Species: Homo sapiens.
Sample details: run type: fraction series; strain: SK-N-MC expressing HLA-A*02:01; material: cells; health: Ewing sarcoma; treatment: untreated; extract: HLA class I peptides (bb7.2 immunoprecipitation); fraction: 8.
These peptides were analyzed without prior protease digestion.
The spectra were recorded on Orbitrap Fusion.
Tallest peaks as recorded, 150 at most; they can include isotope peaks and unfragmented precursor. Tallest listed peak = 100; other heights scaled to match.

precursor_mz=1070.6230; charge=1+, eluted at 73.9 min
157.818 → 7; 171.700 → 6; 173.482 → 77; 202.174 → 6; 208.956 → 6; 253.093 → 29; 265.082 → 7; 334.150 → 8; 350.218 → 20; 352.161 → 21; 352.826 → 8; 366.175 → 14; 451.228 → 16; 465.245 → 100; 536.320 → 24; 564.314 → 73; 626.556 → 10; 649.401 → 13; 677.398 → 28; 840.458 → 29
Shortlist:
1. VLHDVIYVI: 98%
Formula: C52H83N11O13; Error: -1.4 ppm; Matched intensity: 70%; Backbone bonds with an ion: 5 of 8; Protein: Kelch-like protein 23 (KLHL23, Q8NBE8); Taxon: Homo sapiens
Identified fragments: b(3) = 350.22 | b(4) = 465.25 | b(5) = 564.31 | b(6) = 677.40 | b(7) = 840.46 | a(5) = 536.32 | a(6) = 649.40 | internal HD = 253.09 | internal HDV = 352.16 | internal LHD = 366.18